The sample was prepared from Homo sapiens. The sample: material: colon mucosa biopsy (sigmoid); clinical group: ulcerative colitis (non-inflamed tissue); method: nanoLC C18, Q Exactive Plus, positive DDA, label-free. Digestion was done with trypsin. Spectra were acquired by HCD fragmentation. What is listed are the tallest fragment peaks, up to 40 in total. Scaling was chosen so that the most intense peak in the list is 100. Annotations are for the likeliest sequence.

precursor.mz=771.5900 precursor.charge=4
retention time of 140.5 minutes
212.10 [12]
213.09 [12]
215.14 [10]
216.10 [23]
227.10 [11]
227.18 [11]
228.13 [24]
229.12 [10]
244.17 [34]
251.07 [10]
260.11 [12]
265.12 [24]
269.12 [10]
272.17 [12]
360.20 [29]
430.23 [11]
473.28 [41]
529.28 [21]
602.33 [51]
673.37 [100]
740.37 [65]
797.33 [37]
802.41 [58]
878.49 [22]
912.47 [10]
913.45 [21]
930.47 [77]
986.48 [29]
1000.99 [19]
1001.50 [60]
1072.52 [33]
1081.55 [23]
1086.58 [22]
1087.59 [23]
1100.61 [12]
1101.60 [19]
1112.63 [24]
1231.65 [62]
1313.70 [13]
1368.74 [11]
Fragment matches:
- 360.20: y3
- 473.28: y4
- 602.33: y5
- 673.37: y6
- 802.41: y7
- 930.47: y8
- 1001.50: y9
- 1072.52: y10
- 797.33: b14(2+)
- 912.47: y8-H2O
- 913.45: y8-NH3
- 216.10: internal SQ
- 228.13: internal IN
- 260.11: internal MAG
Top hit: RKQDDADQDMMMAGMASQAAQEAEINAR via the M+1 peak [toss-up, 40%]; RKQDDADQDMMMAGMASQ[Deamidated]AAQEAEINAR [toss-up, 40%]; RKQ[Deamidated]DDADQDMMMAGMASQAAQEAEINAR [long shot, 5%]
Species: Homo sapiens
Observed mass: 3082.331 Da (M+1 peak)